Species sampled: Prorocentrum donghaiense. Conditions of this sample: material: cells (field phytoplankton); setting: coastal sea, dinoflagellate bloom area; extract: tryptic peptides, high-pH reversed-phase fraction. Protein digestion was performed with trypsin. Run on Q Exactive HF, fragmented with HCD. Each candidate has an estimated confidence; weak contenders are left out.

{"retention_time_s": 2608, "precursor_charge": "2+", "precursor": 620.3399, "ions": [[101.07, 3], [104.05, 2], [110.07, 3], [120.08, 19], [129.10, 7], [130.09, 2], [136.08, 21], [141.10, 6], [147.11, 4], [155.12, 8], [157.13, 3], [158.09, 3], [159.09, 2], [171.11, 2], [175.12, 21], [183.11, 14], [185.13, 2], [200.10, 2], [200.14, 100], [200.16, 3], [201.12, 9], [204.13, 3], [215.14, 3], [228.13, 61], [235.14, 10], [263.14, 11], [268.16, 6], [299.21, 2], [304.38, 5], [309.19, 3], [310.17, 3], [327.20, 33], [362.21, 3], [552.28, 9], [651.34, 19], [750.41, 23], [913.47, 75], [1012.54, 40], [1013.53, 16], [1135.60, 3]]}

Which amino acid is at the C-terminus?
R = arginine.

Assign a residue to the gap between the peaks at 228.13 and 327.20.
The spacing of 99.07 matches valine (V), whose residue mass is 99.07.

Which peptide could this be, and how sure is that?
NLVYVVFTER 99%

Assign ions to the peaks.
175.12 y1, 552.28 y4, 651.34 y5, 750.41 y6, 913.47 y7, 1012.54 y8, 228.13 b2, 327.20 b3, 158.09 y1-NH3, 309.19 b3-H2O, 310.17 b3-NH3, 200.14 a2, 299.21 a3, 235.14 VY-CO internal, 263.14 VY internal, 362.21 VYV internal, 120.08 F immonium, 136.08 Y immonium

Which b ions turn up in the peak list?
b2 and b3.

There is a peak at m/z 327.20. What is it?
Ion: b3. m/z: 327.20. Corresponds to the first 3 residues (NLV), charge 1+.